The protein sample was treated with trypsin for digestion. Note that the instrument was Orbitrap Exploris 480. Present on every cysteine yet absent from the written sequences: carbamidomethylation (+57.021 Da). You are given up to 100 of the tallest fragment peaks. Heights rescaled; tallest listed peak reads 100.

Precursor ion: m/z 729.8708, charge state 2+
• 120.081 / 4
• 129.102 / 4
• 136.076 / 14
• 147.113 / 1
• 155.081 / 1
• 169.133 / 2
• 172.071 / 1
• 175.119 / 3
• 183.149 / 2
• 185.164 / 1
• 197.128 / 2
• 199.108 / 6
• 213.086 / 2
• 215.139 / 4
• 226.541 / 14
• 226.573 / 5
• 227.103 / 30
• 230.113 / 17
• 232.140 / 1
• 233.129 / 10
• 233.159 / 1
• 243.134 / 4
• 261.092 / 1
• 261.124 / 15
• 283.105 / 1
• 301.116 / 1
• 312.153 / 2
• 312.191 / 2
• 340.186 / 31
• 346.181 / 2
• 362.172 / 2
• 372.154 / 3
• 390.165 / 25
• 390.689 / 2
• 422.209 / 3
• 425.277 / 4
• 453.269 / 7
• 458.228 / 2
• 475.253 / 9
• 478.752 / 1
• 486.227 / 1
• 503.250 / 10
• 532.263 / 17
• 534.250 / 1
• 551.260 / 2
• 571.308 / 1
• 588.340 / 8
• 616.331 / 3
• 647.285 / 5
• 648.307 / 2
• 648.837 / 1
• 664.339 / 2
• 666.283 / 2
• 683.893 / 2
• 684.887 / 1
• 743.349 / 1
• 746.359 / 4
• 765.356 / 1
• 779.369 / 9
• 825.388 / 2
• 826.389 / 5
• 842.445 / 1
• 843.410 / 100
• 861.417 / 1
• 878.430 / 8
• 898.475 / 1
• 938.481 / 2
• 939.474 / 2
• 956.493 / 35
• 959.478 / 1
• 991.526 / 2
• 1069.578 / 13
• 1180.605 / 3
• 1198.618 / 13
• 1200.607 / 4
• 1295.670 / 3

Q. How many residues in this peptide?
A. Residue count: 12.

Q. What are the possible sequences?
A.
1. YPEILPVDWNGR (confidence 99%)

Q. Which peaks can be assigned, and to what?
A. 136.076 imm(Y), 169.133 int. PV-CO, 172.071 int. NG, 175.119 y1, 197.128 int. PV, 199.108 int. PE-CO, 215.139 int. EI-CO, 227.103 int. PE, 232.140 y2, 233.129 a2, 243.134 int. EI, 261.124 b2, 312.153 int. PVD, 340.186 int. PEI, 346.181 y3, 362.172 a3, 372.154 b3-H2O, 390.165 b3, 422.209 y7 2+, 453.269 int. PEIL, 475.253 a4, 478.752 y8 2+, 503.250 b4, 532.263 y4, 588.340 a5, 616.331 b5, 647.285 y5, 746.359 y6, 826.389 y7-NH3, 843.410 y7, 938.481 y8-H2O, 939.474 y8-NH3, 956.493 y8, 1069.578 y9, 1180.605 y10-H2O, 1198.618 y10, 1295.670 y11

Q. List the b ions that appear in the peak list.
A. b2, b3, b4 and b5.